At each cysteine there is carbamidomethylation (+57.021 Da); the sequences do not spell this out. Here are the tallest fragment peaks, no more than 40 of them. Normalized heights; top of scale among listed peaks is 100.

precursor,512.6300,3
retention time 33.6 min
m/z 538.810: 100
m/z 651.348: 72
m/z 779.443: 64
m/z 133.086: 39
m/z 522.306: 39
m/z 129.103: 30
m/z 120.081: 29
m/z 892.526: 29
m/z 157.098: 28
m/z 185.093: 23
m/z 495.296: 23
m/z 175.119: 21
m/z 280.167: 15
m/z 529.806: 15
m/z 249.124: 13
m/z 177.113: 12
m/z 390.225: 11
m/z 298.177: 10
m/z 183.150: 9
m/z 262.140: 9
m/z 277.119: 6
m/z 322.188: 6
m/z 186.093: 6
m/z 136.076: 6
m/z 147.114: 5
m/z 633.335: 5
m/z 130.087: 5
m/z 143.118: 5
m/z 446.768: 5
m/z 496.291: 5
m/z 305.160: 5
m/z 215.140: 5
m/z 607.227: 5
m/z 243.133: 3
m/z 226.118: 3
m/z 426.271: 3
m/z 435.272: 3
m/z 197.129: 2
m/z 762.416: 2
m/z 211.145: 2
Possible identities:
1. (carb)-LFRSPIKESLFR, probability 0.99
Modifications: carbamylation on the N-terminus | Monoisotopic mass: 1534.8620 Da | Mass error: +4.0 ppm | Bonds covered: 10 of 11 | Source protein: Golgin subfamily A member 4 (GOLGA4, Q13439) | Taxon: Homo sapiens | Observed mass: 1534.868 Da
Peak identities: 175.12: y1, 322.19: y2, 435.27: y3, 522.31: y4, 651.35: y5, 779.44: y6, 390.23: y6++, 892.53: y7, 446.77: y7++, 495.30: y8++, 538.81: y9++, 157.10: b1, 305.16: y2-NH3, 633.34: y5-H2O, 762.42: y6-NH3, 529.81: y9-H2O++, 129.10: a1, 183.15: PI-CO internal, 185.09: SP internal, 211.15: PI internal, 280.17: SPI-H2O internal, 298.18: SPI internal, 426.27: SPIK internal, 120.08: Imm-F

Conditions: Taxonomy: Homo sapiens. For these spectra the fragmentation method was HCD.